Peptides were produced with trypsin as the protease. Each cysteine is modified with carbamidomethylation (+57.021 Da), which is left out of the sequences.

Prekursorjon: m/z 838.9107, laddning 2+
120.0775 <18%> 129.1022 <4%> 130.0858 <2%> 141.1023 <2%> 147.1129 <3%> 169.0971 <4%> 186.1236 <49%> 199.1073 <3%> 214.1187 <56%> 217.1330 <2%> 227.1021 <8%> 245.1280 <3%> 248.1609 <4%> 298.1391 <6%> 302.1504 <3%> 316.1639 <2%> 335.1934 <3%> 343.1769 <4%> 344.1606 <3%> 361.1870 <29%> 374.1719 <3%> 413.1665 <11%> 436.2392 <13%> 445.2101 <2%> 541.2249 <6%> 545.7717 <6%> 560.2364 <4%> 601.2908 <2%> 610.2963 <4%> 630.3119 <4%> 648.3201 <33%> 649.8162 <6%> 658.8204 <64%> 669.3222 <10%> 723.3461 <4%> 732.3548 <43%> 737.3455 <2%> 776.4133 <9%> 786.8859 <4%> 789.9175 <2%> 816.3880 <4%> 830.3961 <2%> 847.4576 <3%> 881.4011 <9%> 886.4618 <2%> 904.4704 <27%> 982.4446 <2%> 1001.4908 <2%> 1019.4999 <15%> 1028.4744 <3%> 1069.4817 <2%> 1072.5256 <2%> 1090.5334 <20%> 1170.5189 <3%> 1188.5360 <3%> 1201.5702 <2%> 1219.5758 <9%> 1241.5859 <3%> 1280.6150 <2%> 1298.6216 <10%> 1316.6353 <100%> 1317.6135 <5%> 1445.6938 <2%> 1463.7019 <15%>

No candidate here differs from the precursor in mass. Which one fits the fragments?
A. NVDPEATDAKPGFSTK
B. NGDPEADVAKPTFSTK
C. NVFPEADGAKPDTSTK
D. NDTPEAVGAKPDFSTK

Candidate C: NVFPEADGAKPDTSTK. Count the b and y ions that match: 6 for A, 3 for B, 20 for C and 3 for D.

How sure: near certain, 99%
Ions assigned: y1-H2O+ (129.1022) | y1-NH3+ (130.0858) | y1+ (147.1129) | a2+ (186.1236) | PE-CO internal (199.1073) | b2+ (214.1187) | FP-CO internal (217.1330) | PE internal (227.1021) | FP internal (245.1280) | y2+ (248.1609) | PEA internal (298.1391) | y3+ (335.1934) | b3-H2O+ (343.1769) | b3-NH3+ (344.1606) | b3+ (361.1870) | FPE internal (374.1719) | PEAD internal (413.1665) | y4+ (436.2392) | FPEA internal (445.2101) | PEADGA internal (541.2249) | y11++ (545.7717) | y12-H2O++ (601.2908) | y12++ (610.2963) | y6-H2O+ (630.3119) | y6+ (648.3201) | y13-H2O++ (649.8162) | y13++ (658.8204) | y14-H2O++ (723.3461) | y14++ (732.3548) | y7+ (776.4133) | parent-NH3++ (830.3961) | y8+ (847.4576) | y9-H2O+ (886.4618) | y9+ (904.4704) | y10-H2O+ (1001.4908) | y10+ (1019.4999) | y11-H2O+ (1072.5256) | y11+ (1090.5334) | y12-H2O+ (1201.5702) | y12+ (1219.5758) | b12+ (1241.5859) | y13-H2O+ (1298.6216) | y13+ (1316.6353) | y14-H2O+ (1445.6938) | y14+ (1463.7019)